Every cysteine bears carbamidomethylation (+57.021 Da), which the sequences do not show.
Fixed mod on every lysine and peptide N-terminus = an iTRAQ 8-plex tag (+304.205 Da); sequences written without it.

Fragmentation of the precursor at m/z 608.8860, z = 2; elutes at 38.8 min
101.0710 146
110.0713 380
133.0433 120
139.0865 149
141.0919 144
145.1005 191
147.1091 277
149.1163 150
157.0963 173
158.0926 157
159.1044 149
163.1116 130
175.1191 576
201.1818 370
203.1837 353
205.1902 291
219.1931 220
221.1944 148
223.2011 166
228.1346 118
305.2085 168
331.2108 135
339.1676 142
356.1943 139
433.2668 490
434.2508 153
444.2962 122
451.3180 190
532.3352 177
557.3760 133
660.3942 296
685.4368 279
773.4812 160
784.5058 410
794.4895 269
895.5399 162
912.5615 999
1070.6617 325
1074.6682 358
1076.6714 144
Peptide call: QVQLLGVR - confident
Formula: C47[13C]7H97N16[15N]O14
Calculated monoisotopic mass: 1215.7606 Da
Matched intensity: 32%
Residues whose order the peaks leave open: G6-V7
Fragment annotation:
- 101.0710: imm. Q
- 158.0926: y1-NH3
- 175.1191: y1
- 331.2108: y3
- 433.2668: b1
- 444.2962: y4
- 532.3352: b2
- 557.3760: y5
- 660.3942: b3
- 685.4368: y6
- 773.4812: b4
- 784.5058: y7

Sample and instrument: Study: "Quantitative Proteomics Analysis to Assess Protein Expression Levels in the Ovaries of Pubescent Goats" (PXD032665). The sample material stems from Capra hircus. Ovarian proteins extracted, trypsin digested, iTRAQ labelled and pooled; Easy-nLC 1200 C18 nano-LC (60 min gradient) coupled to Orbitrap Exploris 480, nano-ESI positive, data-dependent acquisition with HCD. Experimental condition: strain: Anhui white goat; material: ovary; itraq mix: prepubertal and pubertal ovaries. The digestion used trypsin.